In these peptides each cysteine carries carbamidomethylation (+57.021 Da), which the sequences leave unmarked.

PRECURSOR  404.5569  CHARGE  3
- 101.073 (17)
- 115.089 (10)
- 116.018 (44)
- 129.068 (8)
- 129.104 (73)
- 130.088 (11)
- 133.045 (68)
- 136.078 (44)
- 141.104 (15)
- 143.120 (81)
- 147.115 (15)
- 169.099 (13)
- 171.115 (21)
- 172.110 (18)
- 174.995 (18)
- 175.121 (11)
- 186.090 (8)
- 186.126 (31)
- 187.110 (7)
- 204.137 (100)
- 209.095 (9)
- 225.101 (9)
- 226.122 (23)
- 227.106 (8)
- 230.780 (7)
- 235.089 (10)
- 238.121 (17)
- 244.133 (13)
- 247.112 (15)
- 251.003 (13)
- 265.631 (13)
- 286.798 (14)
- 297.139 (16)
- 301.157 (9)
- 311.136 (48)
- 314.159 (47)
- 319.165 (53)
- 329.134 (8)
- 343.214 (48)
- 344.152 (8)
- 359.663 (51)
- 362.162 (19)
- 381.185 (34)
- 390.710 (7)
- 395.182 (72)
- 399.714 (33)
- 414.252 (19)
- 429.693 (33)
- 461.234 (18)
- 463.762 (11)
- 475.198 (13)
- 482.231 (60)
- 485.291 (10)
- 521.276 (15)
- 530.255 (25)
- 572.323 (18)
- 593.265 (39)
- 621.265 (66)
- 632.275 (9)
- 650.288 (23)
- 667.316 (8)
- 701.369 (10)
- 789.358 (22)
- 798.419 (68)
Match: AVDKPESAAPAR
P(correct): 99%
Lower-ranked matches: none
Molecular formula: C51H86N16O18
Calculated monoisotopic mass: 1210.6306 Da
Error: +15.1 ppm
Cleavages seen: 9 of 11
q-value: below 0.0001
Protein: RNA-binding protein S1 (CKN69_09270, A0A2R8A3D4)
Position in protein: 76-87
Observed mass: 1210.649 Da
Interpreted peaks:
143.12  a2
798.42  y8
343.21  y3
399.71  y8++
171.12  b2
414.25  y4
572.32  y6
172.11  y3++
521.28  y10++
175.12  y1
463.76  y9++
701.37  y7
485.29  y5
390.71  y8-H2O++
Another precursor seems to contribute: SHHVCPACGQYDGK/4 at m/z 404.68, with y1 147.12, y2 204.14, b2 225.10, y3 319.17, b3 362.16, b4 461.23, y4 482.23, b5 621.27, y6 667.32, b7 789.36

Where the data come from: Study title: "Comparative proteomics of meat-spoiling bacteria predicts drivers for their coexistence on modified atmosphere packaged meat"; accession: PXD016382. Sample conditions: material: bacterial cells; medium: meat simulation medium; time: exponential growth phase. For digestion, trypsin was used. Instrument and fragmentation method: Q Exactive HF-X, HCD.